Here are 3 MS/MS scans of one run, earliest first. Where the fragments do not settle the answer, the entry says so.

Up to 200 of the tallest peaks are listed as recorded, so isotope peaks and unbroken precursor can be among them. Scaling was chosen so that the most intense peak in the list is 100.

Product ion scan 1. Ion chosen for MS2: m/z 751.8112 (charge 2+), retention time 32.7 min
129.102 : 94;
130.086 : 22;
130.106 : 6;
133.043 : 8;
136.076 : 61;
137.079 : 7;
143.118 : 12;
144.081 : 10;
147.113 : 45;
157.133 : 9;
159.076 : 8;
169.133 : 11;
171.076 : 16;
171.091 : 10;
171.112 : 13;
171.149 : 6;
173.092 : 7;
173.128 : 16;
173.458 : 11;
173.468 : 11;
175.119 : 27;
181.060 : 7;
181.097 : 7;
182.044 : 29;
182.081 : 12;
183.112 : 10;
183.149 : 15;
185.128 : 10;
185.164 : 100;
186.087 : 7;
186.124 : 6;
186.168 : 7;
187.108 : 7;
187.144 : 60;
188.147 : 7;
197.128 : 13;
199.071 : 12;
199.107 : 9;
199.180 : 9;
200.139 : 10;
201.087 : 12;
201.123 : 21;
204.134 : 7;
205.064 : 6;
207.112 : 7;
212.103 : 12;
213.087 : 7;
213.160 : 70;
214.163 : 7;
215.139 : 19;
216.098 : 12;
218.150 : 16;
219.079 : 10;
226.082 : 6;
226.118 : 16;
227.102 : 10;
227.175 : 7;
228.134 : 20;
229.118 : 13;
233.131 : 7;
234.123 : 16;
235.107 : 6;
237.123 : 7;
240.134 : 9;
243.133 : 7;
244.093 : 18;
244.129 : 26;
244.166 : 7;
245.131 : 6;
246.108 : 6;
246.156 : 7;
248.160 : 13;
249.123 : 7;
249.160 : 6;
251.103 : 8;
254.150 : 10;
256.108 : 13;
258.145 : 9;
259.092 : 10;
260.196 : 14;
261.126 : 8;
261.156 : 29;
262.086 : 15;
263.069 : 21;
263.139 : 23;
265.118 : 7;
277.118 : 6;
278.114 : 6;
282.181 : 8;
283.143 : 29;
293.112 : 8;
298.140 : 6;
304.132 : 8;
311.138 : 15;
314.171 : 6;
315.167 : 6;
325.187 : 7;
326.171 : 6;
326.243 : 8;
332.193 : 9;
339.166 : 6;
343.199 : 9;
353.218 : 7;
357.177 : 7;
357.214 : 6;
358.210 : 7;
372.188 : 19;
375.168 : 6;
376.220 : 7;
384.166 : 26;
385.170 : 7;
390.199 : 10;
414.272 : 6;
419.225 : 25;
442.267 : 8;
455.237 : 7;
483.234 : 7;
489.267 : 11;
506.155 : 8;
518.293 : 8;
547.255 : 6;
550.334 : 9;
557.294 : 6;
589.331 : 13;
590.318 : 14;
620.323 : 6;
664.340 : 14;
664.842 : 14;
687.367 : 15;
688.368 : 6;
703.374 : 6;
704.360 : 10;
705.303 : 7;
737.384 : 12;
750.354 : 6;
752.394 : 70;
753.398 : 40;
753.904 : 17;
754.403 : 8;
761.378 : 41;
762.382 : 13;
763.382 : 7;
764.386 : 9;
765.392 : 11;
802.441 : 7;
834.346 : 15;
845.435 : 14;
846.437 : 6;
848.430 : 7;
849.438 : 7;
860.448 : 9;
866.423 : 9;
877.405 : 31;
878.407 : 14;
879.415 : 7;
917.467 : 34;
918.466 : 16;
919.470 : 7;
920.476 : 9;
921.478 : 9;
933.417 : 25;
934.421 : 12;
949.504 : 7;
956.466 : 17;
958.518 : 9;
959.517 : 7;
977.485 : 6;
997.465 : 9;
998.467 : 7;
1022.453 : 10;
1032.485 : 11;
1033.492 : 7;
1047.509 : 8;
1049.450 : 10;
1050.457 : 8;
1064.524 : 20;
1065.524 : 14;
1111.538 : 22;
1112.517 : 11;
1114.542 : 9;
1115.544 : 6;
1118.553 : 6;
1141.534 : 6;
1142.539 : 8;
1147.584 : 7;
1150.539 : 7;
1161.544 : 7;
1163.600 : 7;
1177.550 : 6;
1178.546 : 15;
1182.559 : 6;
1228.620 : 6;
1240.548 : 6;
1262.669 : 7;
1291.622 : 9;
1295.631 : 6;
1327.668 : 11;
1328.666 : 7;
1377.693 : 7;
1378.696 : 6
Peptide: DM(+15.99)QDMEFTVENK
Confidence in the match: 0.90
Calculated mass: 1501.6065 Da | Bonds covered: 9 of 11
Fragment matches:
mz,ion
147.113,y1
261.156,y2
390.199,y3
489.267,y4
590.318,y5
737.384,y6
866.423,y7
997.465,y8
1240.548,y10
263.069,b2
506.155,b4
129.102,y1-H2O
130.086,y1-NH3
244.129,y2-NH3
372.188,y3-H2O
199.071,b2-CH4SO
130.106,y1-H2O 13C
245.131,y2-NH3 13C
998.467,y8 13C
Probably co-isolated: IVLNM(+15.99)GVGDAVSNAK/2 at m/z 752.39, with b2 213.160, y2 218.150, b3 326.243, y3 332.193, y4 419.225, y5 518.293, y6 589.331, y7 704.360, y8 761.378, y9 860.448, y10 917.467, y12 1178.546

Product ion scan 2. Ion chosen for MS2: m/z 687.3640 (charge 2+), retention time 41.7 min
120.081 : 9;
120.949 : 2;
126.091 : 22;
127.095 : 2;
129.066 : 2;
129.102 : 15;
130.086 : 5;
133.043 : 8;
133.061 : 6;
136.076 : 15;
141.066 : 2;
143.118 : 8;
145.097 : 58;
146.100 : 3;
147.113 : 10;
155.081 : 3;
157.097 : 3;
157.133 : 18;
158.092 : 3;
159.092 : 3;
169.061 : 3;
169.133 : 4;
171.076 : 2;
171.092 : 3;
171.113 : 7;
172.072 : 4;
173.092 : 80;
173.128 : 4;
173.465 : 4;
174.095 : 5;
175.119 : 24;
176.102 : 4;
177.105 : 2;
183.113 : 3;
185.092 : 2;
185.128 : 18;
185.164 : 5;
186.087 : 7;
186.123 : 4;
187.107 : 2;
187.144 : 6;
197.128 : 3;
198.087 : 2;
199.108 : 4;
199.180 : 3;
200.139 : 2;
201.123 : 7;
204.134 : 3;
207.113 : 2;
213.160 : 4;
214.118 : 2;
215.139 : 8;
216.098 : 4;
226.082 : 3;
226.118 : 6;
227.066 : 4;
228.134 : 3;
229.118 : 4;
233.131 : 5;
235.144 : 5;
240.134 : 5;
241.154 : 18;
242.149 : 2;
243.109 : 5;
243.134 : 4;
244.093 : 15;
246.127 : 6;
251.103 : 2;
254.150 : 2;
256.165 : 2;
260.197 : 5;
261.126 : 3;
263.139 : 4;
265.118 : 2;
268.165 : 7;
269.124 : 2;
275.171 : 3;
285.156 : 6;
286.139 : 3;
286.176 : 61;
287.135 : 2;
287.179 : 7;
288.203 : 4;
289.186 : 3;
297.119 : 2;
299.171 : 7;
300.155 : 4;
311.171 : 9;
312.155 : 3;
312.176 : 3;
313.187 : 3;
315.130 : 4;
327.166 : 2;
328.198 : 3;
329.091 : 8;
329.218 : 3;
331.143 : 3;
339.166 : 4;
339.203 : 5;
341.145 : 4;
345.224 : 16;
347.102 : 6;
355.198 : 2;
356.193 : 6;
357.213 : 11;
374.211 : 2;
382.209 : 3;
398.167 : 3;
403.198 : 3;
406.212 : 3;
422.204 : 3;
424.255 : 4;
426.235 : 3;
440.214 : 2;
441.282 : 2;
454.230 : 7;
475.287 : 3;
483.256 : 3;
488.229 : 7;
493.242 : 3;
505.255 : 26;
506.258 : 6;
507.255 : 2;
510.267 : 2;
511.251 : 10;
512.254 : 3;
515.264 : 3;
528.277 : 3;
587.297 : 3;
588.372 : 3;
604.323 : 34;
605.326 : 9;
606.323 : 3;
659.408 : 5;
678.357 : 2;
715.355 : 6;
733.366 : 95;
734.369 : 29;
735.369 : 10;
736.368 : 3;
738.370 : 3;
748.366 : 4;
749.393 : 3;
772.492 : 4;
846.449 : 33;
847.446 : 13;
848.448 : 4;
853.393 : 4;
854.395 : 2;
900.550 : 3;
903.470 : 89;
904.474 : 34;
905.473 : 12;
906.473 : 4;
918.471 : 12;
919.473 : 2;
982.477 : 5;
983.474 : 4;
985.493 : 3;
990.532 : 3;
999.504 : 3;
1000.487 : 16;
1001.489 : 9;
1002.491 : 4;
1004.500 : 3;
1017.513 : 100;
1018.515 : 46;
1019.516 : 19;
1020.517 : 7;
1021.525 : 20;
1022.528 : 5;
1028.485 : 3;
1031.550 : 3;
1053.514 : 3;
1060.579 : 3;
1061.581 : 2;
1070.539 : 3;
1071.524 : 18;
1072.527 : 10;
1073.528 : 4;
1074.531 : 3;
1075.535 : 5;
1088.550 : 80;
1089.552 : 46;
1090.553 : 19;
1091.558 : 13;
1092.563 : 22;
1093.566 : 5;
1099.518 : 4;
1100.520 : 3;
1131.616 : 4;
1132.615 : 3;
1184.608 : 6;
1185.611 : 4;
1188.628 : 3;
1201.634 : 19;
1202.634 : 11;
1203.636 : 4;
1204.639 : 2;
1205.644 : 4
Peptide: TALANGIEVC(+57.02)GIR
Confidence in the match: 0.99
Calculated mass: 1372.7133 Da | Bonds covered: 11 of 12
Fragment matches:
mz,ion
175.119,y1
288.203,y2
345.224,y3
505.255,y4
604.323,y5
733.366,y6
846.449,y7
903.470,y8
1017.513,y9
1088.550,y10
1201.634,y11
173.092,b2
286.176,b3
357.213,b4
528.277,b6
158.092,y1-NH3
328.198,y3-NH3
488.229,y4-NH3
587.297,y5-NH3
715.355,y6-H2O
999.504,y9-H2O
1000.487,y9-NH3
1070.539,y10-H2O
1071.524,y10-NH3
1184.608,y11-NH3
155.081,b2-H2O
268.165,b3-H2O
339.203,b4-H2O
454.230,b5-NH3
510.267,b6-H2O
511.251,b6-NH3
145.097,a2
329.218,a4
678.357,precursor-H2O 2+
143.118,int(GI-CO)
157.133,int(AL-CO)
171.113,int(GI)
172.072,int(NG)
185.128,int(AL)
186.087,int(AN)
201.123,int(EV-CO)
215.139,int(IE-CO)
229.118,int(EV)
243.109,int(ANG)
243.134,int(IE)
256.165,int(ALA)
285.156,int(NGI)
299.171,int(LAN)
300.155,int(GIE)
331.143,int(C(+57.02)GI)
356.193,int(LANG)
133.043,imm C(cam)
146.100,a2 13C
174.095,b2 13C
287.179,b3 13C
506.258,y4 13C
512.254,b6-NH3 13C
605.326,y5 13C
734.369,y6 13C
735.369,y6 13C2
736.368,y6 13C3
847.446,y7 13C
848.448,y7 13C2
904.474,y8 13C
905.473,y8 13C2
906.473,y8 13C3
1001.489,y9-NH3 13C
1002.491,y9-NH3 13C2
1018.515,y9 13C
1019.516,y9 13C2
1020.517,y9 13C3
1072.527,y10-NH3 13C
1073.528,y10-NH3 13C2
1074.531,y10-NH3 13C3
1089.552,y10 13C
1090.553,y10 13C2
1091.558,y10 13C3
1185.611,y11-NH3 13C
1202.634,y11 13C
1203.636,y11 13C2
1204.639,y11 13C3

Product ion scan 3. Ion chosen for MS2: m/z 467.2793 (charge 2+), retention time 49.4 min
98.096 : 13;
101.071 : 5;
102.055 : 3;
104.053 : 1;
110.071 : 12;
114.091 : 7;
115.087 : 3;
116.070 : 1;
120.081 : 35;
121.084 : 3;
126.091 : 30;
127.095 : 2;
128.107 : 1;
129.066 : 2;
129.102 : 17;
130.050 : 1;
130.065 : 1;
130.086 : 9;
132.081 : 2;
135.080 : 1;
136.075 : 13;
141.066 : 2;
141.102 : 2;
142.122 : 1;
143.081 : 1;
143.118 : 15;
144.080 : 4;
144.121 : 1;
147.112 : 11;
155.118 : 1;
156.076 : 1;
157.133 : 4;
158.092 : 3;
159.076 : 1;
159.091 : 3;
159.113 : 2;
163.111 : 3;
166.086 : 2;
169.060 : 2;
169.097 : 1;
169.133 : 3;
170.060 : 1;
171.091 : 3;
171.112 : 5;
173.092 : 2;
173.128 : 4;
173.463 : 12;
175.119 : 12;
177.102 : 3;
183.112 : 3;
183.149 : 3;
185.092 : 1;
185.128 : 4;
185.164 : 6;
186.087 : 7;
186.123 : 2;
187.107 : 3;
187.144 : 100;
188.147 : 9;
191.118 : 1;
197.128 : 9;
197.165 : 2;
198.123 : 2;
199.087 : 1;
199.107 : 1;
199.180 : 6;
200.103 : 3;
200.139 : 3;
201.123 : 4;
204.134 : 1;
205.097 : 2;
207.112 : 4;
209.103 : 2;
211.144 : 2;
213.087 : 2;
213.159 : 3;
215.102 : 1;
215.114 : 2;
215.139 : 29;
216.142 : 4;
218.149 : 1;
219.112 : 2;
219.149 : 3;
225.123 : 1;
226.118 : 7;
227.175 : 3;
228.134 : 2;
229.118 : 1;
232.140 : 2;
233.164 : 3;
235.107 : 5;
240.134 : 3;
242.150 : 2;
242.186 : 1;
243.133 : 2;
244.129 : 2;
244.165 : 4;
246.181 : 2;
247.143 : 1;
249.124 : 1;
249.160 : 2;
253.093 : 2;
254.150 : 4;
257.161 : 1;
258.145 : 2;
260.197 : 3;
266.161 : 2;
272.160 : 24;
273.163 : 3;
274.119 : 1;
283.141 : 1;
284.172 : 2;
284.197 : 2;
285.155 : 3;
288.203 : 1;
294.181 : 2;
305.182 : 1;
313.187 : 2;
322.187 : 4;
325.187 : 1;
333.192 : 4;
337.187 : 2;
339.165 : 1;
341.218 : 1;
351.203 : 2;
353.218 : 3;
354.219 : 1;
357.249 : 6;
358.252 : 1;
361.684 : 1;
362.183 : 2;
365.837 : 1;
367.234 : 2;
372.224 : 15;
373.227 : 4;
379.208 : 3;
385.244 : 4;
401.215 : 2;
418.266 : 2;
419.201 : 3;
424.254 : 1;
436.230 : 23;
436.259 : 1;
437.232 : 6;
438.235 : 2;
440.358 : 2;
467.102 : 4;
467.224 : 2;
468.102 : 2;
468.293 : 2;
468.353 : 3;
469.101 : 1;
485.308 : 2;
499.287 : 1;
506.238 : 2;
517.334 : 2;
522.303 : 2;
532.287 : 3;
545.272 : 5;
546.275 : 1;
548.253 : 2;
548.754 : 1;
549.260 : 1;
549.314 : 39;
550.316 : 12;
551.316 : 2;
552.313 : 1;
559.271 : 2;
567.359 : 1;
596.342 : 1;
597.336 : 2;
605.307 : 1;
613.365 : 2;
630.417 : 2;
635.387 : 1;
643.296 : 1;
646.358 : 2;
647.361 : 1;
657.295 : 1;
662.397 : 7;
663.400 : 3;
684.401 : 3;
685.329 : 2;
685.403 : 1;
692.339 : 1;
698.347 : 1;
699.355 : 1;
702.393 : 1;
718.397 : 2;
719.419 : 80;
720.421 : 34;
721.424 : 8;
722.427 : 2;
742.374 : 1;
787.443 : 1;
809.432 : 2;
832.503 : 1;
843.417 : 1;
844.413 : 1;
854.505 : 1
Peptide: TIGLIGFGR
Confidence in the match: 0.50
Next best: TLGLIGFGR, 0.50
Fragment matches under the best match:
mz,ion
175.119,y1
232.140,y2
379.208,y3
436.230,y4
549.314,y5
662.397,y6
719.419,y7
832.503,y8
215.139,b2
272.160,b3
385.244,b4
158.092,y1-NH3
215.114,y2-NH3
362.183,y3-NH3
419.201,y4-NH3
532.287,y5-NH3
702.393,y7-NH3
197.128,b2-H2O
254.150,b3-H2O
367.234,b4-H2O
684.401,b7-H2O
187.144,a2
244.165,a3
357.249,a4
143.118,int(IG-CO)
171.112,int(IG)
177.102,int(GF-CO)
199.180,int(LI-CO)
205.097,int(GF)
227.175,int(LI)
284.197,int(IGL)
341.218,int(GLIG)
120.081,imm F
121.084,imm F 13C
144.121,int(IG-CO) 13C
188.147,a2 13C
216.142,b2 13C
273.163,b3 13C
358.252,a4 13C
437.232,y4 13C
438.235,y4 13C2
550.316,y5 13C
551.316,y5 13C2
663.400,y6 13C
685.403,b7-H2O 13C
720.421,y7 13C
721.424,y7 13C2
722.427,y7 13C3

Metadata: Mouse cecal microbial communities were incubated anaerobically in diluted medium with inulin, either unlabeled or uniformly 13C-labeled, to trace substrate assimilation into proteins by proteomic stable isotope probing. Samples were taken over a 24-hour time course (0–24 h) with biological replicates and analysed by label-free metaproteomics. Protein digestion was performed with trypsin. Spectra from Orbitrap Fusion, fragmentation method HCD.